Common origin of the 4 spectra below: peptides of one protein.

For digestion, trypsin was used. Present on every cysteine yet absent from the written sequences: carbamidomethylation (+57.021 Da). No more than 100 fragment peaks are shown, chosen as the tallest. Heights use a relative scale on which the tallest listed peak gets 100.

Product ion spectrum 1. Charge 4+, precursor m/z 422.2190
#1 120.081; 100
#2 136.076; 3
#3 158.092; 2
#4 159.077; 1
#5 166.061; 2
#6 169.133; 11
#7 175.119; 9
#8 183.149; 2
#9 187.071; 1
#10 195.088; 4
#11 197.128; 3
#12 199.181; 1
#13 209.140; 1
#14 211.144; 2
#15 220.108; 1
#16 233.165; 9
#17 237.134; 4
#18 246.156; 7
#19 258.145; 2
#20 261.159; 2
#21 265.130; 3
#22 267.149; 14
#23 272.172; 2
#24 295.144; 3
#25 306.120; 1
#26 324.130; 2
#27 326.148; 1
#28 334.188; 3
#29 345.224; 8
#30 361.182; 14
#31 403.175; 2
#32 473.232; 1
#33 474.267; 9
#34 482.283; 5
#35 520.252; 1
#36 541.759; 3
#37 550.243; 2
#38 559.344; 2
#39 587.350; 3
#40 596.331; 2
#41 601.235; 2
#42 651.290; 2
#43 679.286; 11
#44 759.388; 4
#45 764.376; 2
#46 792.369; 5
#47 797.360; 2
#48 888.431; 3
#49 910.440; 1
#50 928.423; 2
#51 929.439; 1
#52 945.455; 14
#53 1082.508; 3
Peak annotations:
175.119 y1
246.156 y2
345.224 y3
482.283 y4
596.331 y5
759.388 y6
888.431 y7
945.455 y8
473.232 y8²⁺
1082.508 y9
541.759 y9²⁺
295.144 b2
158.092 y1-NH3
928.423 y8-NH3
267.149 a2
159.077 GE-CO internal
169.133 PV-CO internal
183.149 LP-CO internal
187.071 GE internal
195.088 HG internal
197.128 PV internal
209.140 VH-CO internal
211.144 LP internal
233.165 FL-CO internal
237.134 VH internal
261.159 FL internal
306.120 HGE-H2O internal
324.130 HGE internal
334.188 PVH internal
520.252 PVHGE internal
120.081 immonium F
136.076 immonium Y
Best match: FFLPVHGEYNHVAR, probability 0.99

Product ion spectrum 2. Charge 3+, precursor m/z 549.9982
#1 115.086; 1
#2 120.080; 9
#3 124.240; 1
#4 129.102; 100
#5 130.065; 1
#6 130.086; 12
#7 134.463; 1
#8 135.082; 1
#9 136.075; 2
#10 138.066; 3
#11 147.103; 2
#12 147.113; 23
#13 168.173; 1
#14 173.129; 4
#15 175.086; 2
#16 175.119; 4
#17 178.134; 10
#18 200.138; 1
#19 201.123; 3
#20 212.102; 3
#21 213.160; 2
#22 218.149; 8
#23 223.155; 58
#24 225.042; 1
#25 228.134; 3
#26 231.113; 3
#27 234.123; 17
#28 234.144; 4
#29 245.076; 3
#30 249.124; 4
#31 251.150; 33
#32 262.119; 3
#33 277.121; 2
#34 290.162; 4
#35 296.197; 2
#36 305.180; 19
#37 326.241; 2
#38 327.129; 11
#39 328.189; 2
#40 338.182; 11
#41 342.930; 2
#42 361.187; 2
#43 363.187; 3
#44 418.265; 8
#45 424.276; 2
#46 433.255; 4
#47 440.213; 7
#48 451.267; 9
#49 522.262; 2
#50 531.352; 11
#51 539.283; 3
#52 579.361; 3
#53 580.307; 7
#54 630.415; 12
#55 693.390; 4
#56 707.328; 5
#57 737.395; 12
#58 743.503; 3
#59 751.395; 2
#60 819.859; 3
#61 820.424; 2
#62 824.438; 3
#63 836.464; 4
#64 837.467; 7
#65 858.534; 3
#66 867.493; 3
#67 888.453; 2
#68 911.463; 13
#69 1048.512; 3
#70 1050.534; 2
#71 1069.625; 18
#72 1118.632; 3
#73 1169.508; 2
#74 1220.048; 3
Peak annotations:
147.113 y1
218.149 y2
305.180 y3
418.265 y4
531.352 y5
630.415 y6
743.503 y7
858.534 y8
1069.625 y10
251.150 b2
338.182 b3
451.267 b4
579.361 b5
129.102 y1-H2O
130.086 y1-NH3
200.138 y2-H2O
201.123 y2-NH3
433.255 b4-H2O
888.453 b8-NH3
223.155 a2
212.102 PN internal
213.160 LV internal
326.241 LVI internal
327.129 PND internal
440.213 PNDL internal
539.283 PNDLV internal
Best match: HISIKPNDLVIISAK, probability 0.99

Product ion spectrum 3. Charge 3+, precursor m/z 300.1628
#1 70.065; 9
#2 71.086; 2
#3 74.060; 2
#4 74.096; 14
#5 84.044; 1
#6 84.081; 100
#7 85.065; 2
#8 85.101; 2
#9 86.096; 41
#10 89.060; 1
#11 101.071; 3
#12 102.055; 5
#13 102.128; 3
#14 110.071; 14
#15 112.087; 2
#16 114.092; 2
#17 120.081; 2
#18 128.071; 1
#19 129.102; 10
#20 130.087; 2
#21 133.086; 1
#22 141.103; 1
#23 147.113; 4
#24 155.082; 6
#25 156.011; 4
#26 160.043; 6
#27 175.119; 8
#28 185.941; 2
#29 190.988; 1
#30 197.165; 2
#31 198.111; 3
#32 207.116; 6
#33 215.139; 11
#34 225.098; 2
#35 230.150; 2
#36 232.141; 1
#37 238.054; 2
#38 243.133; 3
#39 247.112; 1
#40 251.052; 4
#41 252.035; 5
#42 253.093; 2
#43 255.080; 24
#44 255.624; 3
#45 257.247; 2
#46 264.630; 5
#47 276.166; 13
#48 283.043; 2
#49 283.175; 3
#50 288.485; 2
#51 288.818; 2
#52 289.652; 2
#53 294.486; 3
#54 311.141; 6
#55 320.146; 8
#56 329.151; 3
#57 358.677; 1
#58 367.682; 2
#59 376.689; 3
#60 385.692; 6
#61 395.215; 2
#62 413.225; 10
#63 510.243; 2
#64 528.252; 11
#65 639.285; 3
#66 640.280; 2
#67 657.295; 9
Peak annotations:
175.119 y1
276.166 y2
413.225 y3
207.116 y3²⁺
528.252 y4
264.630 y4²⁺
657.295 y5
329.151 y5²⁺
385.692 y6²⁺
395.215 y3-H2O
198.111 y3-H2O²⁺
510.243 y4-H2O
255.624 y4-H2O²⁺
639.285 y5-H2O
320.146 y5-H2O²⁺
376.689 y6-H2O²⁺
294.486 p-NH3³⁺
74.060 immonium T
84.044 immonium E-H2O
84.081 immonium K-NH3
86.096 immonium L/I
102.055 immonium E
110.071 immonium H
112.087 immonium R-NH3
Best match: KLEDHTR, probability 0.99

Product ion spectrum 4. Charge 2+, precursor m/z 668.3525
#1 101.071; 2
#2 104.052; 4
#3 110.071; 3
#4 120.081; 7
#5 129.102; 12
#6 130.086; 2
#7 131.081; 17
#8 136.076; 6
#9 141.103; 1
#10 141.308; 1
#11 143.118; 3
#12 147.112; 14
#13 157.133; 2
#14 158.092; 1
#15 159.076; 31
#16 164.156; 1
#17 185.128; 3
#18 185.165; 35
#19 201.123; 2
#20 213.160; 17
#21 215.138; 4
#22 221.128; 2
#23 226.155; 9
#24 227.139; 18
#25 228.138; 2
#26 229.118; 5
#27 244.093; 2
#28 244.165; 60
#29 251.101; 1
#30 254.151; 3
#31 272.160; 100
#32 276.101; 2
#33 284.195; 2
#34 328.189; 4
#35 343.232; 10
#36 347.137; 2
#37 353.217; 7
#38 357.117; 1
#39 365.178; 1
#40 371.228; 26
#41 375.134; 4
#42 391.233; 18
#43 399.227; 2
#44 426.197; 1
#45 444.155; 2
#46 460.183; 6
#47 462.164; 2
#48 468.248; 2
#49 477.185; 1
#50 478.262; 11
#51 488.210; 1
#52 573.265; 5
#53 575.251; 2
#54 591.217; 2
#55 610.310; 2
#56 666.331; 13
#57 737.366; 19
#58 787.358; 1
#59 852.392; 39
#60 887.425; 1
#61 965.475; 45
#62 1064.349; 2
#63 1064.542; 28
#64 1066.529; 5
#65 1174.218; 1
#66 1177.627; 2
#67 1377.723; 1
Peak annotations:
147.112 y1
244.165 y2
391.233 y3
478.262 y4
666.331 y6
737.366 y7
852.392 y8
965.475 y9
1064.542 y10
1177.627 y11
159.076 b2
272.160 b3
371.228 b4
129.102 y1-H2O
130.086 y1-NH3
226.155 y2-H2O
227.139 y2-NH3
254.151 b3-H2O
353.217 b4-H2O
131.081 a2
343.232 a4
157.133 AI-CO internal
185.128 AI internal
185.165 IV-CO internal
201.123 ID-CO internal
213.160 IV internal
229.118 ID internal
244.093 DAG internal
276.101 GMS internal
284.195 AIV internal
328.189 VID internal
347.137 AGMS internal
375.134 DAGM internal
104.052 immonium M
120.081 immonium F
Best match: SAIVIDAGMSFPK, probability 0.99

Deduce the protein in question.
Ribonuclease J (rnj, P56185, Helicobacter pylori).

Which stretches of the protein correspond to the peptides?
SAIVIDAGMSFPK (164-176), HISIKPNDLVIISAK (452-466), FFLPVHGEYNHVAR (519-532), KLEDHTR (659-665).

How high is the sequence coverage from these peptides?
They cover 49 of 689 residues (7%).